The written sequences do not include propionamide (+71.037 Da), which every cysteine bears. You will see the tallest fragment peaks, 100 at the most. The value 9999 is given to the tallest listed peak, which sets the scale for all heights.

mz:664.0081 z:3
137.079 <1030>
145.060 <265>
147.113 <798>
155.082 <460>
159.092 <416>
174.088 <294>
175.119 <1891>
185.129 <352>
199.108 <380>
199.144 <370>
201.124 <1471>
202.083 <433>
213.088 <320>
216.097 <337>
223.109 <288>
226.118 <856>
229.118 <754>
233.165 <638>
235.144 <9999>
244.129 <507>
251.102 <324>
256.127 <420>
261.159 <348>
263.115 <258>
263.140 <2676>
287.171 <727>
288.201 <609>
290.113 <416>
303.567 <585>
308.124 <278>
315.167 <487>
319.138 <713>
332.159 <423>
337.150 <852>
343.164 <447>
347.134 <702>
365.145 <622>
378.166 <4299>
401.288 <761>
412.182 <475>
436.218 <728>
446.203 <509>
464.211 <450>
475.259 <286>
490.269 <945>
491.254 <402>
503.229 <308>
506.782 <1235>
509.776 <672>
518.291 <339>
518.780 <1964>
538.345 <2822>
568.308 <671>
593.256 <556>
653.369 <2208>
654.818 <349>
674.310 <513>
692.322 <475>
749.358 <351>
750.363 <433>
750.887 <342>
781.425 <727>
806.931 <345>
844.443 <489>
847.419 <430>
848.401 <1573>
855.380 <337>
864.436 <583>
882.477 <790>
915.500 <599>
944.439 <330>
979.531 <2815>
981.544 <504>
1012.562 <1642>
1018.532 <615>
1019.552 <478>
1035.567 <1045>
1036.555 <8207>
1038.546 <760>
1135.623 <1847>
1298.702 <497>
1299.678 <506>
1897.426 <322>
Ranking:
1. YVDLGGSYVGPTQN(deam)HILR (prob. 98%)
Chemical formula: C89H136N24O28
Calculated monoisotopic mass: 1988.9956 Da
Error: +3.5 ppm
Backbone bonds with an ion: 14 of 17
Protein's organism: Bos taurus
Labelled peaks:
| m/z | ion |
|---|---|
| 175.12 | y1 |
| 288.20 | y2 |
| 401.29 | y3 |
| 538.35 | y4 |
| 653.37 | y5 |
| 781.43 | y6 |
| 882.48 | y7 |
| 979.53 | y8 |
| 490.27 | y8++ |
| 1036.56 | y9 |
| 518.78 | y9++ |
| 1135.62 | y10 |
| 568.31 | y10++ |
| 1298.70 | y11 |
| 806.93 | y15++ |
| 864.44 | y16++ |
| 263.14 | b2 |
| 378.17 | b3 |
| 491.25 | b4 |
| 692.32 | b7 |
| 855.38 | b8 |
| 261.16 | y4-NH3++ |
| 1018.53 | y9-H2O |
| 509.78 | y9-H2O++ |
| 674.31 | b7-H2O |
| 235.14 | a2 |
| 145.06 | internal GS |
| 155.08 | internal GP |
| 199.11 | internal PT |
| 201.12 | internal DL-CO |
| 202.08 | internal GGS |
| 223.11 | internal SY-CO |
| 229.12 | internal DL |
| 251.10 | internal SY |
| 256.13 | internal GPT |
| 290.11 | internal GSY-H2O |
| 308.12 | internal GSY |
| 315.17 | internal LGGS |
| 343.16 | internal DLGG |
| 365.15 | internal GGSY |

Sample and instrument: The origin of the sample is Bos taurus. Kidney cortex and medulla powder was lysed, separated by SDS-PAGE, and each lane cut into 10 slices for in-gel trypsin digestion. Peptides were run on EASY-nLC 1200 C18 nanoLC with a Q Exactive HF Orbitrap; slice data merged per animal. Recorded for this sample: strain: German Holstein; material: kidney cortex and medulla; medium: total mixed ration, 15% crude protein. Protease used: trypsin. Acquired on Q Exactive HF.